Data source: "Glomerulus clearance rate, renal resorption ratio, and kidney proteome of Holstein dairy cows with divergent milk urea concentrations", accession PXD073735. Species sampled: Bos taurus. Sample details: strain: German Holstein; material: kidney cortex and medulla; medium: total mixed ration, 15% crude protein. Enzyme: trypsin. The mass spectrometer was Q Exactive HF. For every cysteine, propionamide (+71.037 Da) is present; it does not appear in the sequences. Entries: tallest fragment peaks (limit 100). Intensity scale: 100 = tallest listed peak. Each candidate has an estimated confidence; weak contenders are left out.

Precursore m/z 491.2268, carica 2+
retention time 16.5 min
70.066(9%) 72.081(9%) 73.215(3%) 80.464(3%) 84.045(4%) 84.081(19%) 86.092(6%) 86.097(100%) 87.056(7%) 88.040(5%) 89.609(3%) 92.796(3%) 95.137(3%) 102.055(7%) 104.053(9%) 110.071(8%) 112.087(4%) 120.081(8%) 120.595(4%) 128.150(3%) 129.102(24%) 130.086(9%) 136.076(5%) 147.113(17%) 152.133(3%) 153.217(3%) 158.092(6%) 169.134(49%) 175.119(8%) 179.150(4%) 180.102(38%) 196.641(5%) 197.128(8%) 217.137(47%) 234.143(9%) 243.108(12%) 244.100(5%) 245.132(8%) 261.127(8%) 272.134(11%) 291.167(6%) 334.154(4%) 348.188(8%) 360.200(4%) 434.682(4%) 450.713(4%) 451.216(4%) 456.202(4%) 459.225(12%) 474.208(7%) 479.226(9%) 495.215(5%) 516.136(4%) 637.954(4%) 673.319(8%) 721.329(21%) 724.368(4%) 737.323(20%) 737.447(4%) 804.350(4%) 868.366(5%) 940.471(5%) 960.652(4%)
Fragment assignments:
147.113	y1 +K
234.143	y2 +S
348.188	y3 +N
479.226	y4 +M
721.329	y6 +NQ
868.366	y7 +M[+15.9949]
434.682	y7^2
261.127	b2 +LM[+15.9949]
129.102	y1-H2O
130.086	y1-NH3
197.128	b2-CH4SO
84.045	Q-NH3 immonium
84.081	K-NH3 immonium
86.097	L/I immonium
87.056	N immonium
104.053	M immonium
Best candidate: LM[+15.9949]NQMNSK (fairly high, 95%); LMNQM[+15.9949]NSK (very low, 5%)
These differ only in where the modification sits.
Modifications: oxidation on M2
Calculated monoisotopic mass: 980.4419 Da
Precursor mass error: -2.9 ppm
Matched intensity: 40%
Bonds covered: 6 of 7
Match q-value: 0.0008
Order not fixed by the main ion series: N3-Q4